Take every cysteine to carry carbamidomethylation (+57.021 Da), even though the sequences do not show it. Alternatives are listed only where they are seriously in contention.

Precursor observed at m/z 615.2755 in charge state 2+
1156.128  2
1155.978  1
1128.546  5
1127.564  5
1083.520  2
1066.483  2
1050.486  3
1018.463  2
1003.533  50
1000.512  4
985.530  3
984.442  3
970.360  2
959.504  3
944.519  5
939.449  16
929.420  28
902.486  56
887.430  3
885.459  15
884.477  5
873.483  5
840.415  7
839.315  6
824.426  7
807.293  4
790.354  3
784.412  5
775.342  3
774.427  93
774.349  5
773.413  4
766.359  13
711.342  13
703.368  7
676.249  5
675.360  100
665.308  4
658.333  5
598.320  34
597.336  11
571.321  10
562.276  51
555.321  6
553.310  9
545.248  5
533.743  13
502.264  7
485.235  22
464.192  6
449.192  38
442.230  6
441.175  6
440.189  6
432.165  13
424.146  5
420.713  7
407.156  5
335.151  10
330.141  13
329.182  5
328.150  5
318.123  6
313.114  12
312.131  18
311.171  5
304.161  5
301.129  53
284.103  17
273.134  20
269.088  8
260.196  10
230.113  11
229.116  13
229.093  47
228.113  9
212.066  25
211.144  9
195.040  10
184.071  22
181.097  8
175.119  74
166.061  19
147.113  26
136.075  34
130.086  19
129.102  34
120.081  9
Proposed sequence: YHYTNCMIK
Confidence: 0.99
Runners-up: none found
PTMs: only the fixed ones | Molecular formula: C54H80N14O15S2 | Theoretical neutral mass: 1228.5369 Da | Precursor error: -0.4 ppm | Bonds covered: 7 of 8 | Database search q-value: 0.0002 | Precursor neutral mass: 1228.536 Da
Labelled peaks:
147.11  y1
260.20  y2
665.31  y5
766.36  y6
929.42  y7
1066.48  y8
533.74  y8²⁺
301.13  b2
464.19  b3
839.32  b6
970.36  b7
129.10  y1-H2O
130.09  y1-NH3
273.13  a2
136.08  imm(Y)

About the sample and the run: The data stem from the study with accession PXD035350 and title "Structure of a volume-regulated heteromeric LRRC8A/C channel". Organisms in this study: Homo sapiens and Mus musculus. Cleaved with trypsin. Instrument used: Orbitrap Exploris 480.